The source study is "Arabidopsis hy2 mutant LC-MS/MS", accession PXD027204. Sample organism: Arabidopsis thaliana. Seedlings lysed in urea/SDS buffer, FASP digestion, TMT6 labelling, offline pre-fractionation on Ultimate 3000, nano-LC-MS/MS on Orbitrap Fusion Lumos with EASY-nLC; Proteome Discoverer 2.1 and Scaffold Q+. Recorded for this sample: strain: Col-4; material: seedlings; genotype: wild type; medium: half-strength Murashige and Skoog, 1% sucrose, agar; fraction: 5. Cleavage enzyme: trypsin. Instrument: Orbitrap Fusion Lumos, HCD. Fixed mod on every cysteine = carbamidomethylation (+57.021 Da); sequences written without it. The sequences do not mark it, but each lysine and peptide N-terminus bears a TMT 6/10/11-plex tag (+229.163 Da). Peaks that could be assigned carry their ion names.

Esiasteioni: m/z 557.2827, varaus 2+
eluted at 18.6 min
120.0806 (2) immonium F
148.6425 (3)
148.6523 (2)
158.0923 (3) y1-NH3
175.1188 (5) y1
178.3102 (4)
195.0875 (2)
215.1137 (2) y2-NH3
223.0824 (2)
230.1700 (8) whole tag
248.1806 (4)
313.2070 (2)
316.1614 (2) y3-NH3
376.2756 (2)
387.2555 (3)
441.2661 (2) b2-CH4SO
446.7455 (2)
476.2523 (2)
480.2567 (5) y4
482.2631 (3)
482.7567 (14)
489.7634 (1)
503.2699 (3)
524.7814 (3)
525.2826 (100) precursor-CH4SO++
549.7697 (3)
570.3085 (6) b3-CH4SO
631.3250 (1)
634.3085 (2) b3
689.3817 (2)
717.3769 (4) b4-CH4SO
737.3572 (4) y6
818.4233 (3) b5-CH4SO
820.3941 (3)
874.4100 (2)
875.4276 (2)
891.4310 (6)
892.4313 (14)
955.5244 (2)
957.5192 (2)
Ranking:
1. M[Oxidation]QEFTGR (prob. 0.90)
Modified residues: oxidation on M1 | Molecular formula: C44[13C]4H77N12[15N]O15S | Calculated monoisotopic mass: 1112.5487 Da | Share of listed intensity explained: 63%